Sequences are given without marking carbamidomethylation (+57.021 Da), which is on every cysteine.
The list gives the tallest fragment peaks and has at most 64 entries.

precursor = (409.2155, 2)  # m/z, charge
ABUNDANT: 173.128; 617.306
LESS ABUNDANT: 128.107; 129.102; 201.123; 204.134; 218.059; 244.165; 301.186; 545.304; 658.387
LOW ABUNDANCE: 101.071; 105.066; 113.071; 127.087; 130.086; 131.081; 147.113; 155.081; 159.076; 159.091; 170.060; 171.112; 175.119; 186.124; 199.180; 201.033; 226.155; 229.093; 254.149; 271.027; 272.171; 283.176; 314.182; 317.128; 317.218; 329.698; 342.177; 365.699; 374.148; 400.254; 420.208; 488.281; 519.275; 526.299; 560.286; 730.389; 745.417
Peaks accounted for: {"147.11": "y1", "244.17": "y2", "301.19": "y3", "400.25": "y4", "560.29": "y5", "617.31": "y6", "730.39": "y7", "365.70": "y7²⁺", "201.12": "b2", "129.10": "y1-H2O", "130.09": "y1-NH3", "226.16": "y2-H2O", "283.18": "y3-H2O", "173.13": "a2", "127.09": "internal GP-CO", "155.08": "internal GP", "171.11": "internal IG", "218.06": "internal GC", "254.15": "internal VGP", "317.13": "internal GCV", "374.15": "internal GCVG"}
Top hit: SIGCVGPK
Match confidence: very high
Runners-up: nothing close
Molecular formula: C34H60N10O11S
Theoretical neutral mass: 816.4164 Da
Error: +0.1 ppm
Intensity explained: 76%
Bond coverage: 7 of 7
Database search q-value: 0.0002
Observed mass: 816.416 Da

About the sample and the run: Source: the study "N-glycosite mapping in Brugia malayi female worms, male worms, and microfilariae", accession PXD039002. In terms of species, the sample is from Brugia malayi. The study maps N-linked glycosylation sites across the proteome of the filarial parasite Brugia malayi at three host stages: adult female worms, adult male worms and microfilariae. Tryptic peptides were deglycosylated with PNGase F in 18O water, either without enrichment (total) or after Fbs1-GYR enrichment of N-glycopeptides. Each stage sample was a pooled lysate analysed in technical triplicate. The sample: material: whole worms; time: adult male; treatment: PNGase F deglycosylation in 18O water; extract: total tryptic peptides (no enrichment). The digest was prepared with trypsin. Source instrument: Q Exactive.